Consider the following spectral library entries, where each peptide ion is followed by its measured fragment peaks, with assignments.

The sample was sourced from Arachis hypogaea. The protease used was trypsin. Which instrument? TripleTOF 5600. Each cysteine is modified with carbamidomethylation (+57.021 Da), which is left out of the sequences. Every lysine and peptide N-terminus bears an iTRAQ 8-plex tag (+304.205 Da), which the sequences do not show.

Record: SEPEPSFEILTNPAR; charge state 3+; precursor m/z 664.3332
136.075 137
157.097 110 internal PS-CO
175.117 221 y1
185.093 130 internal PS
201.181 195
203.184 120
215.136 122 internal LT
219.193 125
227.102 151 internal EP
326.184 210 y3-NH3
343.201 125 y3
343.221 114
374.233 184
376.247 214
392.237 175
392.251 112 b1
451.314 236
457.257 288 y4
461.207 180 internal EPSF
476.271 144
503.282 122 b2-H2O
521.286 773 b2
558.300 999 y5
671.380 859 y6
671.409 191
719.385 140 a4
747.362 537
747.385 764 b4
747.418 211
784.443 360
784.476 257 y7
785.506 121
913.411 111
913.446 293 b6-H2O
913.487 259
913.514 284 y8
1060.551 122 y9
1061.570 113 y9 13C
1207.564 232 b8
1208.587 166 b8 13C
Probability: 99%

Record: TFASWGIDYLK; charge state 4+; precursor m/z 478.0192
129.105 154
130.066 462
136.075 999 imm. Y
143.097 128
143.116 322
145.111 140
147.109 166
159.092 614 imm. W
187.087 166
201.183 603
205.190 115
219.193 370
251.105 153
305.207 280
305.212 233 whole tag
312.157 135
362.227 167
362.261 105
376.281 127
388.241 461
388.266 179
404.268 166
404.283 166
406.256 166 b1
450.318 126
451.310 780 y1
451.340 153
452.332 116
525.312 105
525.337 140 a2
535.314 191 b2-H2O
553.307 153
553.337 332 b2
564.397 202 y2
624.361 269 b3
693.382 269 b4-H2O
711.399 204 b4
825.431 127 y4-NH3
954.507 118 b6
1182.598 143 b8
Probability: 99%

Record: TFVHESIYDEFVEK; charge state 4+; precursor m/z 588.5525
110.072 434 imm. H
136.075 588 imm. Y
138.039 262
139.085 223
145.102 463
159.101 222
160.090 305
161.111 284
163.104 287
175.123 260
201.183 789
219.188 393
255.083 238
259.092 632
259.103 305
281.190 281
305.212 441 whole tag
395.235 238 b4^2+
404.277 281
418.293 371
420.225 391
420.246 349
433.265 172
434.257 194
451.317 999 y1
459.745 260 b5^2+
503.263 194 b6^2+
503.290 173
538.278 267
550.382 175
553.322 458 b2
562.345 302 y2-H2O
580.361 589 y2
605.305 257
652.385 393
652.405 326 b3
933.497 178
987.531 302 b6-H2O
1100.583 388 b7-H2O
1396.725 228 b9
Probability: 99%

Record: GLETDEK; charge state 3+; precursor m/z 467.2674
102.055 95 imm. E
110.070 209
136.074 78
141.098 106
143.099 208
145.095 68
145.104 102
147.107 107
158.090 106
159.102 95
159.113 116
161.109 99
163.107 120
175.119 144
201.182 535
203.184 116
205.190 96
217.084 143
219.191 208
219.204 65
221.195 108
223.201 68
305.206 147
305.211 123 whole tag
305.225 75
362.233 999 b1
418.239 177
419.250 136
447.318 263 a2
451.316 447 y1
475.319 440 b2
531.336 68
538.346 65
580.343 100
580.374 78 y2
604.356 276 b3
604.380 72
629.372 98
820.446 68 b5
933.599 90
Probability: 99%

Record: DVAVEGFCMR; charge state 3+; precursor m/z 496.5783
110.072 185
130.065 80
133.045 202 imm. C(cam)
136.078 114
143.099 90
143.113 116
147.110 79
161.110 80
165.103 113
175.119 184 y1
201.174 108
201.184 152
203.183 143
216.080 131
219.195 105
229.118 122 internal VE
289.128 87 y2-NH3
306.158 153 y2
322.236 105
376.250 81
419.238 159
420.234 999 b1
420.250 693
449.154 124 y3-NH3
451.317 212
466.191 193 y3
491.299 184 a2
518.311 101
519.295 362
519.315 283 b2
519.332 106
562.346 140 a3
590.340 641 b3
613.248 87 y4
670.271 440 y5
670.301 175
781.306 121 y6-H2O
799.320 395 y6
799.351 140
800.305 113
Probability: 99%